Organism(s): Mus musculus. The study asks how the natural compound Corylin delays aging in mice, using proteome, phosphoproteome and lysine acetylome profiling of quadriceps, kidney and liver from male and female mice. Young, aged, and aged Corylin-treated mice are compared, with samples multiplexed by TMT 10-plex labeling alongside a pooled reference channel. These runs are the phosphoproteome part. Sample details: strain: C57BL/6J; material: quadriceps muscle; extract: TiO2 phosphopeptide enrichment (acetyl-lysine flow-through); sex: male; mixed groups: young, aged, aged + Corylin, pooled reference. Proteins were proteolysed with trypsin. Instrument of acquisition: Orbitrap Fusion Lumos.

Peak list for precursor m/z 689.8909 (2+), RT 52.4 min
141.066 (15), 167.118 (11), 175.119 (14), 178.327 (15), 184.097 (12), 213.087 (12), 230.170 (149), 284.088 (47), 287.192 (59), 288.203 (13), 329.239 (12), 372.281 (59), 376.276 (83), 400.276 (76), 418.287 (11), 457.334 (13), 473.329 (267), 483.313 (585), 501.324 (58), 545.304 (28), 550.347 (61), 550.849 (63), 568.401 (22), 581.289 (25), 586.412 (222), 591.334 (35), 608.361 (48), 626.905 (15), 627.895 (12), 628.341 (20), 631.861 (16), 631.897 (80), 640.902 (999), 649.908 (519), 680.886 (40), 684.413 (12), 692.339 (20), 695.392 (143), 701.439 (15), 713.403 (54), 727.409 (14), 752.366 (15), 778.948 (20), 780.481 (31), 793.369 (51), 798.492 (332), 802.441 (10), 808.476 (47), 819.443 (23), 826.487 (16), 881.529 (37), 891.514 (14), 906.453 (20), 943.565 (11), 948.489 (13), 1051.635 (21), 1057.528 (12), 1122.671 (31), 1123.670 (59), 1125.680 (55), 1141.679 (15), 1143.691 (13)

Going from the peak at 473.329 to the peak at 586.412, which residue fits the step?
The gap is 113.083, which matches leucine or isoleucine (L/I), residue mass 113.084.

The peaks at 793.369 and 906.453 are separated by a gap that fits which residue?
The separation is 113.084, consistent with leucine or isoleucine (L/I) at residue mass 113.084.

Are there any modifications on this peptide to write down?
Yes. Reportable: a TMT 6/10/11-plex tag on the N-terminus, phosphorylation on T3 and a TMT 6/10/11-plex tag on K8.

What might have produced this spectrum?
(tmt)-GLT(ph)PDLPK(tmt)
P(correct): 0.99

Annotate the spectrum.
213.087: PD internal | 230.170: whole tag | 287.192: b1+ | 372.281: a2+ | 376.276: y1+ | 400.276: b2+ | 473.329: y2+ | 483.313: b3-H3PO4+ | 568.401: y3-H2O+ | 581.289: b3+ | 586.412: y3+ | 640.902: parent-H3PO4++ | 680.886: parent-H2O++ | 684.413: y4-NH3+ | 695.392: b5-H3PO4+ | 701.439: y4+ | 780.481: y5-H2O+ | 793.369: b5+ | 798.492: y5+ | 808.476: b6-H3PO4+ | 881.529: y6-H3PO4+ | 906.453: b6+